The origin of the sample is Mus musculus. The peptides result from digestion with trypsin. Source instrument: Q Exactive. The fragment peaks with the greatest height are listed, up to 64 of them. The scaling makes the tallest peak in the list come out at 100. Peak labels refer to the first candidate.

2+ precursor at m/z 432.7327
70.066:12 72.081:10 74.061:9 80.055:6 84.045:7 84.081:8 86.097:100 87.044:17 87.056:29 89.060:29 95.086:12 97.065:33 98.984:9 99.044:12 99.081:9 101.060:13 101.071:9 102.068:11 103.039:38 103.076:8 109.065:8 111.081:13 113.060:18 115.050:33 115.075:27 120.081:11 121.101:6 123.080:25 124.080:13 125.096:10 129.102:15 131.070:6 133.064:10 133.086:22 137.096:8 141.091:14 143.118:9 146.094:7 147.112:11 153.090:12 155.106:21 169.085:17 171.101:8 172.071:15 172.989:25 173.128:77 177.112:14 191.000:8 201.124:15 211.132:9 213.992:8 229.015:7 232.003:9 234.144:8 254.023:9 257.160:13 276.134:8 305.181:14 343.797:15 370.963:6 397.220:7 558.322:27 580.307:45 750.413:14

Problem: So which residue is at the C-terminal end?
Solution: Residue: lysine (K).

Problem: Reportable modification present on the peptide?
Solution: Yes, it has carbamylation on the N-terminus.

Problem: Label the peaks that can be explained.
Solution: imm. Q-17 (84.045), imm. K-17 (84.081), imm. L/I (86.097), a1 (87.056), imm. Q (101.071), b1 (115.050), imm. F (120.081), y1-18 (129.102), y1 (147.112), b2 (172.071), y2-17 (201.124), a3 (257.160), y3 (305.181), y5 (580.307), y7 (750.413)

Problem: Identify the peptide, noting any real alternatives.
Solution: [Carbamyl]-AGIFQSAK
Match probability: 85%

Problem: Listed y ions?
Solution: y1, y3, y5 and y7.

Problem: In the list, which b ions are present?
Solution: b1 and b2.

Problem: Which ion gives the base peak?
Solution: Ion: imm. L/I. m/z: 86.097. Corresponds to the immonium ion of leucine or isoleucine.

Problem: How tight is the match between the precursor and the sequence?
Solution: A theoretical m/z of 432.7323 puts the error at +0.8 ppm.